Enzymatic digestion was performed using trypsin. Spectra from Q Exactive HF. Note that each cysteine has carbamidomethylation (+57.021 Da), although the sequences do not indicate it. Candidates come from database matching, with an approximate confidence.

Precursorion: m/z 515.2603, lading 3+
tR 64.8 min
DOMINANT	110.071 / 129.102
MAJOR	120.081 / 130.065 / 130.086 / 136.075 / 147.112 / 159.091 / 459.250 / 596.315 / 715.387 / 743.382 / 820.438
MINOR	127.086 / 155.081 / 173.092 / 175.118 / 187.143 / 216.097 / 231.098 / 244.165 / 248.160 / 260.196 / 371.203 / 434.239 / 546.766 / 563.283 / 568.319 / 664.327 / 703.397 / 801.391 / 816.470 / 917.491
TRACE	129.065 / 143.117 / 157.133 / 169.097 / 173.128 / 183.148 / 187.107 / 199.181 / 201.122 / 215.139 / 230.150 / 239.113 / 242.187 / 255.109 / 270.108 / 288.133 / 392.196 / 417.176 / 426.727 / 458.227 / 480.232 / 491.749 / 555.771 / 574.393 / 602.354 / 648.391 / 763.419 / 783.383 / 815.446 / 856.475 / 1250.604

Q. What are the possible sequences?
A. VDRPGAFHTEWTK
Confidence: 99%

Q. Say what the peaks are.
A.
- 110.071: immonium H
- 120.081: immonium F
- 127.086: internal-PG-CO
- 129.065: internal-GA
- 129.102: y1-H2O
- 130.086: y1-NH3
- 147.112: y1
- 155.081: internal-PG
- 159.091: immonium W
- 187.107: a2
- 230.150: y2-H2O
- 231.098: internal-TE
- 239.113: internal-HT
- 248.160: y2
- 288.133: internal-WT
- 371.203: b3
- 392.196: y6-H2O++
- 417.176: internal-TEW
- 434.239: y3
- 546.766: b10-H2O++
- 555.771: b10++
- 563.283: y4
- 568.319: a6
- 596.315: b6
- 664.327: y5
- 715.387: a7
- 743.382: b7
- 783.383: y6-H2O
- 801.391: y6

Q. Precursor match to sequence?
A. The error is +0.7 ppm, given a calculated m/z of 515.2599.

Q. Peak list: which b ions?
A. b3, b6, b7 and b10.

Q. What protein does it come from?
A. 6-phosphogluconate dehydrogenase, decarboxylating (LOC100803740, I1KPH6), residues 470 to 482 (shared; other genes: 1).